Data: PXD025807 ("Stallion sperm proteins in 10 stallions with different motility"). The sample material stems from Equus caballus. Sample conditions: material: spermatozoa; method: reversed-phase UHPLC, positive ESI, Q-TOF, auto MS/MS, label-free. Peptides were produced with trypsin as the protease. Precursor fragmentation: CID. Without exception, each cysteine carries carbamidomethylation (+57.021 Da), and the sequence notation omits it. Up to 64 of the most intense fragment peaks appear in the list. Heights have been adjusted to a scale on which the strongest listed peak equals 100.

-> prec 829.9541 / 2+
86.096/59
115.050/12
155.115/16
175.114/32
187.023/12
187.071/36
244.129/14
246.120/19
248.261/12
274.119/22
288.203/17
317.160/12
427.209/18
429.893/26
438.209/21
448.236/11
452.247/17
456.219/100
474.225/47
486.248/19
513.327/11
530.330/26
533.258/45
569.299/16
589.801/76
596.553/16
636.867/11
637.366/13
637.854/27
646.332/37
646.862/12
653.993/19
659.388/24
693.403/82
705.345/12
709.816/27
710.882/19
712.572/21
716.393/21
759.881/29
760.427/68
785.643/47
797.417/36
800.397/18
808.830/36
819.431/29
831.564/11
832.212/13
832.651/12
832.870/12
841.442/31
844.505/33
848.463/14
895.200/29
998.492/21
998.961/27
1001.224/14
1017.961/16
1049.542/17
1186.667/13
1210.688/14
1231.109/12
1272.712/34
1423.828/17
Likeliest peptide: SWLSIIDKGEELLR [0.99]
Formula: C75H123N19O23
Cleavages seen: 5 of 13
Source protein: Tetratricopeptide repeat domain 39D (TTC39D, F6WXM7)
Residues: 469-482
Measured neutral mass: 1657.894 Da
Assignments: b4-H2O at 456.219 | y12²⁺ at 693.403 | imm. L/I at 86.096 | b7-H2O at 797.417 | y11 at 1272.712 | y4 at 530.330 | b2 at 274.119 | y6 at 716.393 | a2 at 246.120 | y2 at 288.203 | b5-H2O at 569.299 | y11²⁺ M+1 at 637.366 | y11²⁺ at 636.867